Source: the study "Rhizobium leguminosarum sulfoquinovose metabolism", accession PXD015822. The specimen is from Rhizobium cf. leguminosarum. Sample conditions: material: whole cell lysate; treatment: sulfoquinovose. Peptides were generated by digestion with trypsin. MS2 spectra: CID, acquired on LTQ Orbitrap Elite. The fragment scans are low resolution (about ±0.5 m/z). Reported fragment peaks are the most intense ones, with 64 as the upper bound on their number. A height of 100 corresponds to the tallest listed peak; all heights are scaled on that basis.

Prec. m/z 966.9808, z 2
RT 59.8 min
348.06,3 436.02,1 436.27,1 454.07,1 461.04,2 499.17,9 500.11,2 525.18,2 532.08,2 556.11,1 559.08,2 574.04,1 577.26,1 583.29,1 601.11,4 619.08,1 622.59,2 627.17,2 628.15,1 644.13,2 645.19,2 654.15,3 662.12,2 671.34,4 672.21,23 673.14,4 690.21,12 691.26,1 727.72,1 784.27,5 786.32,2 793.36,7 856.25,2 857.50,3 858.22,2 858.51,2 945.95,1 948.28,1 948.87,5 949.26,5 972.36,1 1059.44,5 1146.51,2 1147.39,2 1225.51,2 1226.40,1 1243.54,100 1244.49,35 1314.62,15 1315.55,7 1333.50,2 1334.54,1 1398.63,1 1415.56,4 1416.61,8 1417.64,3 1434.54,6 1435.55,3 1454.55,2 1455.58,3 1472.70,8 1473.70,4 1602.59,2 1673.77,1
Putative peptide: FAELGTAPSSDADATPAALK
Probability: 0.99
Next best: -
Modified residues: none
Calculated mass: 1931.9476 Da
Matched intensity: 81%
Order taken from the database: F1-E3, S10-D11, P16-K20
Labelled peaks: y(5) = 499.17, y(7) = 671.34, y(8) = 786.32, y(9) = 857.50, y(11) = 1059.44, y(12) = 1146.51, y(13) = 1243.54, y(14) = 1314.62, y(15) = 1415.56, y(16) = 1472.70, y(17)++ = 793.36, b(3) = 348.06, b(7) = 690.21, b(14) = 1333.50, b(15) = 1434.54, y(13)-H2O = 1225.51, y(16)-NH3 = 1455.58, y(17)-H2O++ = 784.27, b(6)-H2O = 601.11, b(7)-H2O = 672.21, b(15)-H2O = 1416.61, b(7)-H2O iso1 = 673.14, b(7) iso1 = 691.26, y(13)-H2O iso1 = 1226.40, y(13) iso1 = 1244.49, b(14) iso1 = 1334.54, b(15)-H2O iso1 = 1417.64, b(15) iso1 = 1435.55, y(16) iso1 = 1473.70